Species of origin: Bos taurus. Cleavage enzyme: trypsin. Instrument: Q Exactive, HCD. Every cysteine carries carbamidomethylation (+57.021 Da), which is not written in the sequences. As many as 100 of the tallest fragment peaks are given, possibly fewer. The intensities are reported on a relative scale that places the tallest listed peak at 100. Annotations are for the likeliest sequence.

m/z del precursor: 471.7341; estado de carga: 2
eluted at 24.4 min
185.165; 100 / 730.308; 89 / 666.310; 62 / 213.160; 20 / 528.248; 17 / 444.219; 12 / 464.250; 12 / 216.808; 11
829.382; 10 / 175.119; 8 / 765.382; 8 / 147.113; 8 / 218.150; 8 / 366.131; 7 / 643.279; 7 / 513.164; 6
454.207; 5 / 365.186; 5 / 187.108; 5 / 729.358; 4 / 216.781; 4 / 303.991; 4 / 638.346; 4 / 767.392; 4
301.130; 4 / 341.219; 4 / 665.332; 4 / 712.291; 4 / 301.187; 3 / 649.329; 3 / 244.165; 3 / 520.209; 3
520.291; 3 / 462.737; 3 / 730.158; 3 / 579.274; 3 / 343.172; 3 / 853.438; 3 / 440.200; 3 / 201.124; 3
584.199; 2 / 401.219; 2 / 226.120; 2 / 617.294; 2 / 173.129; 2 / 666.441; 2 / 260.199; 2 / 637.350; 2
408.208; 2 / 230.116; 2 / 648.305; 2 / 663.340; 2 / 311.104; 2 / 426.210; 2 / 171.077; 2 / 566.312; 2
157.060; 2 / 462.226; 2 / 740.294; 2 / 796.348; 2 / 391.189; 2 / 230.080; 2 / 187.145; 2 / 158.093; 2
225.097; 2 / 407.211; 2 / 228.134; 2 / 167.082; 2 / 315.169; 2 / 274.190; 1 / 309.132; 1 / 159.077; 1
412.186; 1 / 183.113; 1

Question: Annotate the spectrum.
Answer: [(147.113, "y1 +K"), (218.150, "y2 +A"), (365.186, "y3 +M(ox)"), (528.248, "y4 +Y"), (643.279, "y5 +D"), (730.308, "y6 +S"), (829.382, "y7 +V"), (213.160, "b2 +LV"), (796.348, "b7"), (201.124, "y2-NH3"), (301.187, "y3-CH4SO"), (464.250, "y4-CH4SO"), (579.274, "y5-CH4SO"), (666.310, "y6-CH4SO"), (712.291, "y6-H2O"), (765.382, "y7-CH4SO"), (185.165, "a2"), (187.108, "internal-VS"), (311.104, "internal-YM(ox)"), (366.131, "internal-SDY"), (513.164, "internal-SDYM(ox)")]

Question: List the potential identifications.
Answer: LVSDYM(ox)AK [0.99]